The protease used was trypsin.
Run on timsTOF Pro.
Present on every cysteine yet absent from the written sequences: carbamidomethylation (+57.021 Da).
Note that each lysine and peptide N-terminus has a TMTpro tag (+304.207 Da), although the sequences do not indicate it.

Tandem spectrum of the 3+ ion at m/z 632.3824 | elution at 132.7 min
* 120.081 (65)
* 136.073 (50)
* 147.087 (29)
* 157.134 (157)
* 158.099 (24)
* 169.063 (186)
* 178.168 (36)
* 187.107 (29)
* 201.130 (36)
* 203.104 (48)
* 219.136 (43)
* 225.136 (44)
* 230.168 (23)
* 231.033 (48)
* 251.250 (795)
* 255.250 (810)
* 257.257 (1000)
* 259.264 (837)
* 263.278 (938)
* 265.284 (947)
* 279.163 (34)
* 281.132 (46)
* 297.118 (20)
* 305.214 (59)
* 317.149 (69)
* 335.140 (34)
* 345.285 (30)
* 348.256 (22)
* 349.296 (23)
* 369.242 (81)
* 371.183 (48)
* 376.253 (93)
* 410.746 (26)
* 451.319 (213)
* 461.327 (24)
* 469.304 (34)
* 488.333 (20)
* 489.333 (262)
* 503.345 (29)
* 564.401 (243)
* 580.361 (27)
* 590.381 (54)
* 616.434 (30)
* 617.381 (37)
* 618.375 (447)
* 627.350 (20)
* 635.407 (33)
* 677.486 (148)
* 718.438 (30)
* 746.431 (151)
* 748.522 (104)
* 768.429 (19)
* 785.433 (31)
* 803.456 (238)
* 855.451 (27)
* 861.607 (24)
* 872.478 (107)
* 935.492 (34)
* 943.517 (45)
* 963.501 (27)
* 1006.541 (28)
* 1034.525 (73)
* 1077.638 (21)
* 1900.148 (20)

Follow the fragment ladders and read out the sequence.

For the precursor at m/z 632.3824 in charge state 3+, the neutral mass is 1894.125 Da.

y ions, from the C-terminus, starting at water plus a proton (19.018):
y1 451.319: +432.301 = K(+304.21)
y2 564.401: +113.082 = L/I
y3 677.486: +113.085 = L/I
y4 748.522: +71.036 = A
y5 861.607: +113.085 = L/I
Gap from the last y ion to MH+: 1033.53 = an open gap

From a start of one proton (1.007), the b ions read from the N-terminal end:
b1 376.253: +375.246 = A with the terminal +304.21
b2 489.333: +113.080 = L/I
b3 618.375: +129.042 = E
b4 746.431: +128.056 = Q
b5 803.456: +57.025 = G
b7 1034.525: +231.069 = perhaps A + C(+57.02) (order unknown)

These steps get as far as ALEQG[gap 231.069]LALLK, leaving the gaps open. L stands for leucine or isoleucine, which have the same mass.

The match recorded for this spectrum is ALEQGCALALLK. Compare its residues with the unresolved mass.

Gap 231.069 -> C[Carbamidomethyl]A (231.068)
The whole peptide comes to 1894.121 Da, against 1894.125 measured.

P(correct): 99%
Peak identities: 451.32: y1, 564.40: y2, 677.49: y3, 748.52: y4, 861.61: y5, 376.25: b1, 489.33: b2, 618.38: b3, 746.43: b4, 803.46: b5, 1034.53: b7, 348.26: a1, 590.38: a3, 718.44: a4, 305.21: tag ion